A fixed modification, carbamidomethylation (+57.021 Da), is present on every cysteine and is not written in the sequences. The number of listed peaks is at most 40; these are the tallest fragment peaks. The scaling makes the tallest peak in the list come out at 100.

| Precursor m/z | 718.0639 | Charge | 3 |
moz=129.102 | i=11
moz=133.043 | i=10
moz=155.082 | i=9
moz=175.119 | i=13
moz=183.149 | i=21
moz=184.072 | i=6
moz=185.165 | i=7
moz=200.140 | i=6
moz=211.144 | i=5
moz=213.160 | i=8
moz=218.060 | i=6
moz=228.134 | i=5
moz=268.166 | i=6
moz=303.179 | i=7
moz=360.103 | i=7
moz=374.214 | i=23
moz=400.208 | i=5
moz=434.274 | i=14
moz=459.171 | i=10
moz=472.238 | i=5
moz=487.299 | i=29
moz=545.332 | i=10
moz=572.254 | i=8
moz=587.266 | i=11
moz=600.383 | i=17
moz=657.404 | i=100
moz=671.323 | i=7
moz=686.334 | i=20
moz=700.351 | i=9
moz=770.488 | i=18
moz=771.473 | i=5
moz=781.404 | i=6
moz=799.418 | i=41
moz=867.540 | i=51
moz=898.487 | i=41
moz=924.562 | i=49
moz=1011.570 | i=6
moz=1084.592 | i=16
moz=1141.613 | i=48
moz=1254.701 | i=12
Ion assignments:
m/z 175.119: y1
m/z 303.179: y2
m/z 374.214: y3
m/z 487.299: y4
m/z 600.383: y5
m/z 657.404: y6
m/z 770.488: y7
m/z 867.540: y8
m/z 434.274: y8^2+
m/z 924.562: y9
m/z 1084.592: y10
m/z 1141.613: y11
m/z 1254.701: y12
m/z 472.238: b4
m/z 587.266: b5
m/z 686.334: b6
m/z 799.418: b7
m/z 898.487: b8
m/z 1011.570: b9
m/z 211.144: b2-NH3
m/z 781.404: b7-H2O
m/z 155.082: int. GP
m/z 185.165: int. VL-CO
m/z 213.160: int. VL
m/z 218.060: int. GC
m/z 268.166: int. GPI
m/z 360.103: int. DED
m/z 459.171: int. DEDV
m/z 133.043: imm(C(cam))
Proposed peptides:
#1 VKDEDVLVIGCGPIGLLAQR, probability 99%
Modified residues: only the fixed ones | Formula: C94H162N26O29S | Monoisotopic mass: 2151.1722 Da | Intensity explained: 87% | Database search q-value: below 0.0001 | From protein: Uncharacterized protein (DPMN_032298, A0A9D4M2L6) | Protein positions: 176-195 | Observed mass: 2151.170 Da | Order not shown by the fragments: V1-E4

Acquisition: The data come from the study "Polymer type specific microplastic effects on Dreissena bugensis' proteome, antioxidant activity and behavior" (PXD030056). The sample was obtained from Dreissena rostriformis bugensis. Protein cleavage by trypsin. Spectra were acquired on Q Exactive HF-X.